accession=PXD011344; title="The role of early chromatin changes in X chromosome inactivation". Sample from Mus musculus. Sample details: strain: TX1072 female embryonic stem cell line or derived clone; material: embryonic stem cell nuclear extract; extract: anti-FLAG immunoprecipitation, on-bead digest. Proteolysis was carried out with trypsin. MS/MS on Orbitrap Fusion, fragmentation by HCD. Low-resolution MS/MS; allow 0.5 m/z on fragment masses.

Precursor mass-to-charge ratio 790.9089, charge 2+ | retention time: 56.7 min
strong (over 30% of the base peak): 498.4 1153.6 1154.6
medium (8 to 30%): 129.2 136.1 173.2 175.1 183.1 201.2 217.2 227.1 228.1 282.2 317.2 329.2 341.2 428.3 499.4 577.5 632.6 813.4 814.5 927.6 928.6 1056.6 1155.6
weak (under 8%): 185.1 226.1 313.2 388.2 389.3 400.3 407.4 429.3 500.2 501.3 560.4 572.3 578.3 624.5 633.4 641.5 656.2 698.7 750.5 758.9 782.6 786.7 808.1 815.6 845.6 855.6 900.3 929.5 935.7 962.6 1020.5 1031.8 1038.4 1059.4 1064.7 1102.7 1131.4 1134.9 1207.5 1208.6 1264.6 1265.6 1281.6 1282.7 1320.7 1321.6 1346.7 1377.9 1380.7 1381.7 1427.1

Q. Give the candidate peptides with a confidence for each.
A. VTVQPENPCDPLLR
Confidence: 99%

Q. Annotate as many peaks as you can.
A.
a2: 173.2
y1: 175.1
b2-H2O: 183.1
b2: 201.2
b3-H2O: 282.2
a4: 400.3
y7 2+: 407.4
b4: 428.3
y4: 498.4
y4 isotope: 499.4
y10 2+: 577.5
y11-H2O 2+: 632.6
y11 2+: 641.5
b7-H2O: 750.5
y7: 813.4
y7 isotope: 814.5
y8: 927.6
y8 isotope: 928.6
y9: 1056.6
y10: 1153.6
y10 isotope: 1154.6
y11-NH3: 1264.6
y11: 1281.6
y11 isotope: 1282.7
y12: 1380.7

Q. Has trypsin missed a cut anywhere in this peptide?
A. None were missed.

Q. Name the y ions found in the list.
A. y1, y4, y7, y8, y9, y10, y11 and y12.

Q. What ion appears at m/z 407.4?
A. It is y7 2+ at m/z 407.4: the last 7 residues (PCDPLLR), charge 2+.